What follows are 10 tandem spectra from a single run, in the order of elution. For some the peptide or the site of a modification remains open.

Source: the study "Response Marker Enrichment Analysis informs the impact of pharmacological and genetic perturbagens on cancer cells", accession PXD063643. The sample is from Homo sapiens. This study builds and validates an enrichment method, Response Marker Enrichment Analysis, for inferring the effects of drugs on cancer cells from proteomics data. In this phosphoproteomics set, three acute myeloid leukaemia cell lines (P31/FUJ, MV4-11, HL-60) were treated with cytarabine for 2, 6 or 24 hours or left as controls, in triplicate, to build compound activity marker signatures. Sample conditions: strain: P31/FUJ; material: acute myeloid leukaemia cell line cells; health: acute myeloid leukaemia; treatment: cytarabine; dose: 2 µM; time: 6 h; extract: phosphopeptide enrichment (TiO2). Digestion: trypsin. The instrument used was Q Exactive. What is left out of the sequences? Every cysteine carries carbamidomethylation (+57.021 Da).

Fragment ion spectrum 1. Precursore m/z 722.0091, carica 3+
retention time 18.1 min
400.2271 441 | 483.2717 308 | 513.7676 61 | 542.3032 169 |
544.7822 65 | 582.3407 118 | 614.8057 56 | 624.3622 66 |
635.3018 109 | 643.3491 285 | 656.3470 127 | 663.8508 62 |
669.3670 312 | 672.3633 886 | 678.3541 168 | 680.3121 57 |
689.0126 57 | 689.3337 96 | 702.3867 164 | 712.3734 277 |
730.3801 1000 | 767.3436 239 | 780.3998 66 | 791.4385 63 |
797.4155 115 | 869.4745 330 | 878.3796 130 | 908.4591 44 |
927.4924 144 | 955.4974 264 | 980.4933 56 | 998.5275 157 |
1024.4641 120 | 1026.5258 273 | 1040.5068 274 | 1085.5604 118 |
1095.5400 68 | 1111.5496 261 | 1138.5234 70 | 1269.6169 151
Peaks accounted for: 400.23 = y3, 483.27 = y4-H3PO4, 513.77 = b10++, 542.30 = b5, 582.34 = y5-H3PO4, 635.30 = b12++, 643.35 = b6, 669.37 = y6-H3PO4, 680.31 = y5, 702.39 = a7, 712.37 = b7-H2O, 730.38 = b7, 767.34 = y6, 797.42 = y7-H3PO4, 878.38 = y7-NH3, 927.49 = a9, 955.50 = b9, 998.53 = a10, 1026.53 = b10, 1040.51 = y9-H3PO4, 1111.55 = y10-H3PO4, 1269.62 = b12
Shortlist:
1. RQGSITSPQANEQSVT[Phospho]PQR - 0.99
Matched intensity: 68%
Protein: Serine/arginine repetitive matrix protein 2 (SRRM2, Q9UQ35)
Protein's organism: Homo sapiens
Measured neutral mass: 2163.005 Da
Termini: one end was not made by the enzyme

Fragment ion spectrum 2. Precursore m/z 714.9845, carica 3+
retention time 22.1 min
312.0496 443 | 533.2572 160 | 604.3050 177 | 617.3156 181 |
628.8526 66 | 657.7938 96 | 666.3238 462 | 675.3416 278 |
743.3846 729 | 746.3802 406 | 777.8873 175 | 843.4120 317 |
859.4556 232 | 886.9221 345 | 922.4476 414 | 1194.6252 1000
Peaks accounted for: 604.31 = y6, 675.34 = y7, 743.38 = y15++, 746.38 = y8, 777.89 = y16-H3PO4++, 843.41 = y17-H3PO4++, 859.46 = y9, 886.92 = y18-H3PO4++, 922.45 = y19-H3PO4++, 1194.63 = y12
Shortlist:
1. NSASMS[Phospho]PGHPTHLAAAASAER - 0.99
Matched intensity: 74%
Protein: Nuclear receptor corepressor 1 (NCOR1, O75376)
Protein's organism: Homo sapiens
Measured neutral mass: 2141.932 Da
Termini: one end was not made by the enzyme

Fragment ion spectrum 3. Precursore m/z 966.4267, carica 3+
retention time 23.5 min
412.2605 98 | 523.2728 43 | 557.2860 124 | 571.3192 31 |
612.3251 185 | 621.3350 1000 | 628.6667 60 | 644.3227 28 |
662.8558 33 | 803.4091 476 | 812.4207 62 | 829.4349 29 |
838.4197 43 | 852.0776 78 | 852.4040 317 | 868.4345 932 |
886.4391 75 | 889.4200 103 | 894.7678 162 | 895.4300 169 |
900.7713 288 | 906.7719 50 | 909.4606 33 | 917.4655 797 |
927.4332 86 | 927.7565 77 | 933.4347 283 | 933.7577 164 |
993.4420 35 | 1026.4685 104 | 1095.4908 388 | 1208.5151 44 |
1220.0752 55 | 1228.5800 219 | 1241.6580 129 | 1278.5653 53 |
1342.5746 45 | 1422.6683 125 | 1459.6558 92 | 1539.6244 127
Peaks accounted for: 523.27 = y5, 612.33 = y11-H2O++, 621.34 = y11++, 662.86 = y12-H3PO4++, 852.40 = y15++, 933.43 = p-H3PO4+++, 1026.47 = b9, 1095.49 = b10-H3PO4, 1241.66 = y11, 1422.67 = y12
Shortlist:
1. MITNSLNHDS[Phospho]PPST[Phospho]PPRRPDTSTSK isolated at M+1 - 0.55
Measured neutral mass: 2896.258 Da (M+1 peak)

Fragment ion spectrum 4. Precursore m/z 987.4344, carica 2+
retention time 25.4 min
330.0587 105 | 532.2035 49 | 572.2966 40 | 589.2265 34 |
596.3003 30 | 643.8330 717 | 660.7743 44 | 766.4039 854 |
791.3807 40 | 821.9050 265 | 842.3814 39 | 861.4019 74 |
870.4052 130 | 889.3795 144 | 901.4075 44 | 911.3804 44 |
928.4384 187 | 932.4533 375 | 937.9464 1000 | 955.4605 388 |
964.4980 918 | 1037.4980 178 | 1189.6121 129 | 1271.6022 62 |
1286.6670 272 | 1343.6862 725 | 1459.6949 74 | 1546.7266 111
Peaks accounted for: 572.30 = y4, 643.83 = y11++, 766.40 = y6, 821.91 = y15++, 937.95 = p-H3PO4++, 964.50 = y8, 1189.61 = y10, 1286.67 = y11, 1343.69 = y12
Shortlist:
1. Y[Phospho]SPSN[Deamidated]GPPQPTPPPHYR isolated at M+1 - 0.75
2. YS[Phospho]PSNGPPQPTPPPHYR isolated at M+2 - 0.10
Protein: Protein CBFA2T3 (CBFA2T3, O75081)
Protein's organism: Homo sapiens
Measured neutral mass: 1972.854 Da (M+1 peak)

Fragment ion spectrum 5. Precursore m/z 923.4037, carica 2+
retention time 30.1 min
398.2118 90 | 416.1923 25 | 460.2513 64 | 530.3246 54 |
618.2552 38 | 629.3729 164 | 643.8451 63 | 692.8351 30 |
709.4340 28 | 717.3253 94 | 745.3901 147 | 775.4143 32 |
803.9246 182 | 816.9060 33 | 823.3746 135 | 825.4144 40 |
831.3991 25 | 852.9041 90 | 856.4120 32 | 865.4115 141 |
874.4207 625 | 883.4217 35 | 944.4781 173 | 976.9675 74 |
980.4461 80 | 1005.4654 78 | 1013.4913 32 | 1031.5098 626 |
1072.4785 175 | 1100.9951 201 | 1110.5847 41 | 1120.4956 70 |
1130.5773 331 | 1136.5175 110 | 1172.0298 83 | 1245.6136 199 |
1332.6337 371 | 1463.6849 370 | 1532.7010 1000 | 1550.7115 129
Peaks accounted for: 416.19 = b4-H3PO4, 618.26 = b6-H3PO4, 629.37 = y5, 717.33 = b7-H3PO4, 831.40 = y15-NH3++, 856.41 = y7-NH3, 874.42 = p-H3PO4++, 944.48 = y8, 1013.49 = y9-H2O, 1031.51 = y9, 1130.58 = y10, 1245.61 = y11, 1332.63 = y12, 1463.68 = y13, 1532.70 = y14-H2O, 1550.71 = y14
Shortlist:
1. S[Phospho]KSMSDVSAEDVQNLR - 0.95
Matched intensity: 67%
Protein: LIM domain only protein 7 (LMO7, Q8WWI1)
Protein's organism: Homo sapiens
Measured neutral mass: 1844.793 Da
Termini: one end was not made by the enzyme

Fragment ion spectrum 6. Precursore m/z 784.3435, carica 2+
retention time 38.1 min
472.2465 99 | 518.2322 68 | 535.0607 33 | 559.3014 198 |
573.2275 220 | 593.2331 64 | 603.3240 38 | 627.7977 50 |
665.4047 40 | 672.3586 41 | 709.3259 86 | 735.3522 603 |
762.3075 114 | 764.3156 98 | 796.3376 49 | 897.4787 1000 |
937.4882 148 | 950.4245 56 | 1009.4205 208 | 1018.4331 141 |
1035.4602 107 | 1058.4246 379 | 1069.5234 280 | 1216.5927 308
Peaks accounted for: 472.25 = y4, 573.23 = b6-H3PO4, 672.36 = y6, 735.35 = p-H3PO4++, 897.48 = y8, 1009.42 = b9, 1069.52 = y10, 1216.59 = y11
Shortlist:
1. S[Phospho]PSFGDPQLSPEAR - 0.80
2. SPS[Phospho]FGDPQLSPEAR - 0.10
The site of the modification is ambiguous.
Protein: Supervillin (SVIL, O95425)
Protein's organism: Homo sapiens
Measured neutral mass: 1566.672 Da

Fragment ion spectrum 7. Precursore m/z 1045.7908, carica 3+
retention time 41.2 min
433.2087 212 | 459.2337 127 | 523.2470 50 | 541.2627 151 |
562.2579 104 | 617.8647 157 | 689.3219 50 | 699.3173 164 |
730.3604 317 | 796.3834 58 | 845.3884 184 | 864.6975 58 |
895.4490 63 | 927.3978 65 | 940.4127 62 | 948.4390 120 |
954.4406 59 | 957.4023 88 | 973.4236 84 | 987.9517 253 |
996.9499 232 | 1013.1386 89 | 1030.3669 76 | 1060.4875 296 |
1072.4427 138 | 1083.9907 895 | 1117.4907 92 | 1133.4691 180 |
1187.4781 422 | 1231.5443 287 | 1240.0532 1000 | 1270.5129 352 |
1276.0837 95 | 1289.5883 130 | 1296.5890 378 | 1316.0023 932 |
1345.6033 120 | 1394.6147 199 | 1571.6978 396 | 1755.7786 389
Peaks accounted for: 541.26 = b6-H2O, 730.36 = y6, 845.39 = y7, 1013.14 = p-H3PO4+++, 1060.49 = y9, 1083.99 = y21-H2O++, 1231.54 = b12-NH3, 1240.05 = y24-H3PO4++, 1345.60 = y12, 1571.70 = y14, 1755.78 = y17-NH3
Shortlist:
1. SLASEAPS[Phospho]QPSLN[Deamidated]GGSPEGVESQDGVDHFR - 0.30
2. SLASEAPSQPSLNGGS[Phospho]PEGVESQDGVDHFR isolated at M+1 - 0.15
3. S[Phospho]LASEAPSQPSLNGGSPEGVESQDGVDHFR isolated at M+1 - 0.05
Measured neutral mass: 3134.351 Da

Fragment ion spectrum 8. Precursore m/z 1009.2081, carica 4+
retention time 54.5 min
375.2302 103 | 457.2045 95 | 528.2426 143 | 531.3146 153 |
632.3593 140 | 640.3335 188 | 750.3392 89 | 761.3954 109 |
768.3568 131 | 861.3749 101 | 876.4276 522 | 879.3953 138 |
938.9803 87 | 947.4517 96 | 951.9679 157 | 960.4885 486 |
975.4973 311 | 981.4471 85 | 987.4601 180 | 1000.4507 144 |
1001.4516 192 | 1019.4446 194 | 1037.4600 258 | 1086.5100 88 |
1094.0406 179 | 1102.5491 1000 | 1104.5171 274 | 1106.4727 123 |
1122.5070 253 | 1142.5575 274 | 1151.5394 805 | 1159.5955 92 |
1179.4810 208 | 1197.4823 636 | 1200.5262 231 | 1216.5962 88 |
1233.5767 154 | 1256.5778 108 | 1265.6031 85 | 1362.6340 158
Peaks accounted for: 750.34 = b7, 861.37 = b8-H2O, 879.40 = b8, 1019.44 = b10-H2O, 1037.46 = b10, 1151.54 = y20-H3PO4++, 1179.48 = b11-H2O, 1197.48 = b11, 1200.53 = y20++
Shortlist:
1. EGPTDHLESACPLNLPLQNN[Deamidated]HTAADMY[Phospho]LSPVRS[Phospho]PK - 0.20
2. EGPTDHLESACPLNLPLQN[Deamidated]NHTAADMY[Phospho]LSPVRS[Phospho]PK - 0.20
3. EGPTDHLESACPLNLPLQNNHTAADMYLS[Phospho]PVRS[Phospho]PK isolated at M+1 - 0.05
4. EGPTDHLESACPLNLPLQ[Deamidated]NNHTAADMY[Phospho]LSPVRS[Phospho]PK - 0.05
Measured neutral mass: 4032.803 Da

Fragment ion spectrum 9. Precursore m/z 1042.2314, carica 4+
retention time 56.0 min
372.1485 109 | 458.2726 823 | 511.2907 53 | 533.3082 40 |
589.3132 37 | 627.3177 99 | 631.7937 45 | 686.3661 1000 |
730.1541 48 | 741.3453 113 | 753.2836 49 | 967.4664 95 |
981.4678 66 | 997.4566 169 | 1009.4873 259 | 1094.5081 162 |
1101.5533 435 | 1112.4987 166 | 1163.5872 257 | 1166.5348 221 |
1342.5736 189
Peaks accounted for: 372.15 = b3, 458.27 = y4, 589.31 = y5, 686.37 = y6, 997.46 = b9, 1342.57 = y12-H3PO4
Shortlist:
1. QNEPGLQTEDVQKPPLQM[Oxidation]DNSVFLDDDS[Phospho]NQPMPVSR isolated at M+1 - 0.50
2. QNEPGLQTEDVQKPPLQM[Oxidation]DNS[Phospho]VFLDDDSNQPMPVSR isolated at M+1 - 0.05
The site of the modification is ambiguous.
Measured neutral mass: 4164.896 Da (M+1 peak)

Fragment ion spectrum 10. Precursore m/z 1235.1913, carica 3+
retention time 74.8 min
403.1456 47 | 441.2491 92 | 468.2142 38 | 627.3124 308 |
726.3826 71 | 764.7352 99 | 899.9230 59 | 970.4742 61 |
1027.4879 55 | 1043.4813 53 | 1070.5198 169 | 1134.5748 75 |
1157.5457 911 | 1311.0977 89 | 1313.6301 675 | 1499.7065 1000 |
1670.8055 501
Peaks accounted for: 403.15 = b4, 441.25 = y3, 627.31 = y5, 726.38 = y6, 1070.52 = y9, 1157.55 = y10, 1313.63 = y12, 1499.71 = y14
Shortlist:
1. TDADSESDNS[Phospho]DNNTIFVQGLGEGVSTDQVGEFFK isolated at M+1 - 0.15
2. TDADSES[Phospho]DNSDNNTIFVQGLGEGVSTDQVGEFFK isolated at M+1 - 0.15
3. TDADS[Phospho]ESDNSDNNTIFVQGLGEGVSTDQVGEFFK isolated at M+1 - 0.10
4. TDADSESDNSDNNT[Phospho]IFVQGLGEGVSTDQVGEFFK isolated at M+1 - 0.10
The site of the modification is ambiguous.
Measured neutral mass: 3702.552 Da (M+1 peak)